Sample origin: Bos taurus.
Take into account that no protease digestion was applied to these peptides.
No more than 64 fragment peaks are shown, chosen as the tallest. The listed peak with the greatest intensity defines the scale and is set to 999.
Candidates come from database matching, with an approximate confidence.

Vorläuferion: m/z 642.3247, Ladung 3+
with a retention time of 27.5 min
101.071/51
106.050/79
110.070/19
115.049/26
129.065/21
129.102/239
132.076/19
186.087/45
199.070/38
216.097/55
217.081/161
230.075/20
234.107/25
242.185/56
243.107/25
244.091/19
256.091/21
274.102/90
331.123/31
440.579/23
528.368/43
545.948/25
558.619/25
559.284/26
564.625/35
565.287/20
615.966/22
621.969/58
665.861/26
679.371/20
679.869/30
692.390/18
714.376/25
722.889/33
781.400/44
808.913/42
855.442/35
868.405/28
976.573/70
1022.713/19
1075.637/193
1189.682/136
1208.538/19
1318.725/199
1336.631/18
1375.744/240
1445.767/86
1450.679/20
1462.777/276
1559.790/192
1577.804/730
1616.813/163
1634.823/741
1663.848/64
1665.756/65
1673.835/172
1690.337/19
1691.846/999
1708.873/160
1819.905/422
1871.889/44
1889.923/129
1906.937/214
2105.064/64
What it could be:
  LKKGYRMVVNEGSDGGQS (high, 99%)
Chemical formula: C80H133N25O28S
Monoisotopic mass: 1923.9473 Da
Mass error: +2.6 ppm
Backbone bonds with an ion: 11 of 17
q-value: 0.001
Neutral mass: 1923.952 Da
Order not fixed by the main ion series: L1-K2, K3-V8
Fragment ions:
ion	m/z
imm. Q	101.071
y1	106.050
internal GG	115.049
internal GQ	186.087
y2-H2O	216.097
y2-NH3	217.081
internal DGG	230.075
y2	234.107
b2	242.185
internal GGQ	243.107
internal NE	244.091
y3-NH3	274.102
y4-NH3	331.123
b12-H2O^2	679.371
b12-NH3^2	679.869
b13-H2O^2	722.889
b15-H2O^2	808.913
b8	976.573
b9	1075.637
b10	1189.682
b11	1318.725
b12	1375.744
b13	1462.777
b14-H2O	1559.790
b14	1577.804
b15-H2O	1616.813
b15	1634.823
a16	1663.848
y16-H2O	1665.756
b16-H2O	1673.835
b16	1691.846
b17	1819.905